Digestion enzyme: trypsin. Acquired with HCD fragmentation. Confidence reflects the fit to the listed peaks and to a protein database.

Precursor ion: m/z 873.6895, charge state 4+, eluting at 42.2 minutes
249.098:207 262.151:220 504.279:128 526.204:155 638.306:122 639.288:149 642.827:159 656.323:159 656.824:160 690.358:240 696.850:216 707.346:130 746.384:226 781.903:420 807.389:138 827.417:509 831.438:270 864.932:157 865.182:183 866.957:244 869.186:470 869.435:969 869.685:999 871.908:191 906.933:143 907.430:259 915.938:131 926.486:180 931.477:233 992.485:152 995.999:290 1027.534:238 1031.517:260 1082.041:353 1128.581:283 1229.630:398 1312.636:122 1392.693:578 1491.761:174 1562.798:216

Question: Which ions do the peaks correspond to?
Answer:
precursor-NH3 4+ isotope	869.685
precursor-NH3 4+	869.435
y11	1392.693
y6	827.417
precursor-H2O 4+	869.186
y13 2+	781.903
y10	1229.630
y19 2+	1082.041
y17 2+	995.999
y9	1128.581
y14 2+	831.438
y18 2+	1031.517
b16-NH3 2+	907.430
y15 2+	866.957
y5	690.358
y8	1027.534
y16 2+	931.477
y12 2+	746.384
y2	262.151
y11 2+	696.850
y13	1562.798
b2-NH3	249.098
b15-NH3 2+	871.908
y7	926.486
y12	1491.761
b11-NH3 2+	656.824
b5	656.323
b4-NH3	526.204
b18-NH3 2+	992.485
b5-NH3	639.288
b16-H2O 2+	906.933
b14-NH3 2+	807.389
b16 2+	915.938
b12-NH3 2+	707.346
y4	504.279
b11-NH3	1312.636
b5-H2O	638.306

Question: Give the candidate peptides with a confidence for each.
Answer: QHNYLKDGPYITAEEAVAVYTTTVHWLESR, almost certain, 99%

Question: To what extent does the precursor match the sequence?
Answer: +3.8 ppm, based on a calculated m/z of 873.6862.

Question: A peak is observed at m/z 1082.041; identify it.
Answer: m/z 1082.041: y19 2+, the last 19 residues (TAEEAVAVYTTTVHWLESR), charge 2+.

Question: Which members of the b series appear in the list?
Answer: b5 and b16.

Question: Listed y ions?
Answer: y2, y4, y5, y6, y7, y8, y9, y10, y11, y12, y13, y14, y15, y16, y17, y18 and y19.